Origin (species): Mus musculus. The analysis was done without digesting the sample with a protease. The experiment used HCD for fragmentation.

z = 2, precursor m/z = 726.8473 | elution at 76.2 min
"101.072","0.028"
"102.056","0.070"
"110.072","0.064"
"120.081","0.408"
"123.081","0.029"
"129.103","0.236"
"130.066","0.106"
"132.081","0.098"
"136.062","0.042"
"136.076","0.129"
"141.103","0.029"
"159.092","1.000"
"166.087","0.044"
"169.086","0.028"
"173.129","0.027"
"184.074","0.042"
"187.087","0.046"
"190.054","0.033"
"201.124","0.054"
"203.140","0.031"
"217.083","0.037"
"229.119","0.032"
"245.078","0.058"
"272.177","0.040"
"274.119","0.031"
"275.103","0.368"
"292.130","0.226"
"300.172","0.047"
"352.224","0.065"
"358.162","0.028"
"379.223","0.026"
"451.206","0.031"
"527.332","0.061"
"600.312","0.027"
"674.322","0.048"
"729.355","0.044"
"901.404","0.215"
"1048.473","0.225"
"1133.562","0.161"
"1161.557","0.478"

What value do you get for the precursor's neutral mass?
In daltons, 1451.680, from (m/z − 1.00728) × 2.

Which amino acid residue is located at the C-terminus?
Residue: serine (S).

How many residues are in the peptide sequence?
A total of 12 residues.

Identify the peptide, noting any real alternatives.
NDRTIEGDFLWS, 99%

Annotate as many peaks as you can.
* 102.056 = immonium E
* 120.081 = immonium F
* 159.092 = immonium W
* 272.177 = int LW-28
* 274.119 = y2-18
* 292.130 = y2
* 300.172 = int LW
* 451.206 = b8^2
* 600.312 = b5
* 674.322 = b11^2
* 729.355 = b6
* 901.404 = b8
* 1048.473 = b9
* 1133.562 = a10
* 1161.557 = b10